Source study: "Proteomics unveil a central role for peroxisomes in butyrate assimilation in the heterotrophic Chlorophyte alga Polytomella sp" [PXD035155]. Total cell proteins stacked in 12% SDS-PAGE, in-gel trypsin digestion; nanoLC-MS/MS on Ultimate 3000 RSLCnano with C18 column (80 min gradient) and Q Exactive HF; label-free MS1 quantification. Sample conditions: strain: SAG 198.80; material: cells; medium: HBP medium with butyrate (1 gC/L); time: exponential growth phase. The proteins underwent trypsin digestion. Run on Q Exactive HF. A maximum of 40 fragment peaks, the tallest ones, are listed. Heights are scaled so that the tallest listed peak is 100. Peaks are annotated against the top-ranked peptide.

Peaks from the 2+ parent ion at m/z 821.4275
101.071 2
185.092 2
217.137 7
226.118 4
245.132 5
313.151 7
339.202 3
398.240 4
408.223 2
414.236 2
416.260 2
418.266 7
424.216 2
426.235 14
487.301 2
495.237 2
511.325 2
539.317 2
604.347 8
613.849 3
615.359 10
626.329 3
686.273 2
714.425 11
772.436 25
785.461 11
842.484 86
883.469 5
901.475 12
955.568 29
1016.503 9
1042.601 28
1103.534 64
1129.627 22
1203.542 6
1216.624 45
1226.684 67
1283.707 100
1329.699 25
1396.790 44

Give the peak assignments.
418.27 (y4) | 604.35 (y5) | 772.44 (y7) | 901.48 (y8) | 1016.50 (y9) | 1103.53 (y10) | 1216.62 (y11) | 1329.70 (y12) | 185.09 (b2) | 313.15 (b3) | 426.24 (b4) | 539.32 (b5) | 883.47 (y8-H2O) | 408.22 (b4-H2O) | 398.24 (a4) | 511.33 (a5) | 339.20 (internal PQL) | 626.33 (internal PAWSAL) | 101.07 (imm Q)

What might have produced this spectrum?
1. SPQLISDEPAWSALK (confident, 99%)